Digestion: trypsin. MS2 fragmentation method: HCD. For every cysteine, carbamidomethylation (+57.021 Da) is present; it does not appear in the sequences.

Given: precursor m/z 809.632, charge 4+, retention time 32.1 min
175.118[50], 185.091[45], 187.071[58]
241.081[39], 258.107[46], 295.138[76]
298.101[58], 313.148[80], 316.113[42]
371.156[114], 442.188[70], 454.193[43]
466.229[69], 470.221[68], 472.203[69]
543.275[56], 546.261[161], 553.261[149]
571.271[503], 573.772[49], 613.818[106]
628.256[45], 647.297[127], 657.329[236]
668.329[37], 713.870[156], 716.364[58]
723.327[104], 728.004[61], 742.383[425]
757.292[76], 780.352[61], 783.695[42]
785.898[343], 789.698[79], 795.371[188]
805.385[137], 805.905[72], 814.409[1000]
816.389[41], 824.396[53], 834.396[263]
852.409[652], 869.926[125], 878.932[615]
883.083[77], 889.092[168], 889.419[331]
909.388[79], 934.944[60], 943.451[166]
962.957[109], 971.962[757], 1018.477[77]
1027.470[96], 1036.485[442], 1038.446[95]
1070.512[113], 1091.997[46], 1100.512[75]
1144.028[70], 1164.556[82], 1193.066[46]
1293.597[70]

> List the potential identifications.
1. VPSGETPPSPSQEGEEGSGLSRPGEAGLGGQER [high, 95%]

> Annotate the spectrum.
175.118 y1+, 546.261 y5+, 716.364 y7+, 1070.512 y11+, 613.818 y12++, 657.329 y13++, 713.870 y14++, 742.383 y15++, 785.898 y16++, 814.409 y17++, 543.275 y17+++, 878.932 y18++, 943.451 y19++, 971.962 y20++, 1100.512 y22++, 1144.028 y23++, 795.371 y24+++, 889.092 y27+++, 470.221 b5+, 571.271 b6+, 668.329 b7+, 852.409 b9+, 1036.485 b11+, 1164.556 b12+, 1293.597 b13+, 805.905 y17-NH3++, 869.926 y18-H2O++, 934.944 y19-NH3++, 962.957 y20-H2O++, 1027.470 y21-H2O++, 1091.997 y22-NH3++, 553.261 b6-H2O+, 834.396 b9-H2O+, 1018.477 b11-H2O+, 185.091 internal-PS, 187.071 internal-GE, 258.107 internal-QE, 295.138 internal-PSQ-H2O, 298.101 internal-EGE-H2O, 313.148 internal-PSQ, 316.113 internal-EGE, 371.156 internal-PSGE, 466.229 internal-PPSPS, 472.203 internal-PSGET, 628.256 internal-PSQEGE, 889.419 y27+++ isotope